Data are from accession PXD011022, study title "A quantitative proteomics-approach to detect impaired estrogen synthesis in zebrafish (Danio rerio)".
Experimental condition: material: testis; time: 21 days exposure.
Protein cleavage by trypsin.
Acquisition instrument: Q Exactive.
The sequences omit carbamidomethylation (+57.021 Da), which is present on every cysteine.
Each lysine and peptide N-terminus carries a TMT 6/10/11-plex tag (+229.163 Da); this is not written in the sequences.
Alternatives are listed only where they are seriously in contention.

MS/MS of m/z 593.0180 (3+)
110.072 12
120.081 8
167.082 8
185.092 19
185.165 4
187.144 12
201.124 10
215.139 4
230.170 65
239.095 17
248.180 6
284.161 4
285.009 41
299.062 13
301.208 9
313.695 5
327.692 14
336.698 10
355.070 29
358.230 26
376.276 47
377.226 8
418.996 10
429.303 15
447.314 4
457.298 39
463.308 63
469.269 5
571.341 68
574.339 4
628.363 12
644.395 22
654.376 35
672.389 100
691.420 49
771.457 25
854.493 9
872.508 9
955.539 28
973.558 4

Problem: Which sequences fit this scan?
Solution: AGVNTVTTLVESK
How sure: almost certain, 99%

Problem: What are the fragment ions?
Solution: b5 672.39 | b4 571.34 | cleaved tag 230.17 | y2 463.31 | y4 691.42 | y1 376.28 | b3 457.30 | b5-18 654.38 | b8-18 955.54 | b2 358.23 | b6 771.46 | a5 644.40 | a3 429.30 | internal TL-28 187.14 | internal TV 201.12 | b7-18 854.49 | b7 872.51 | b1 301.21 | b8 973.56 | y3-18 574.34 | internal TL 215.14

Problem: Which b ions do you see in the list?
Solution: b1, b2, b3, b4, b5, b6, b7 and b8.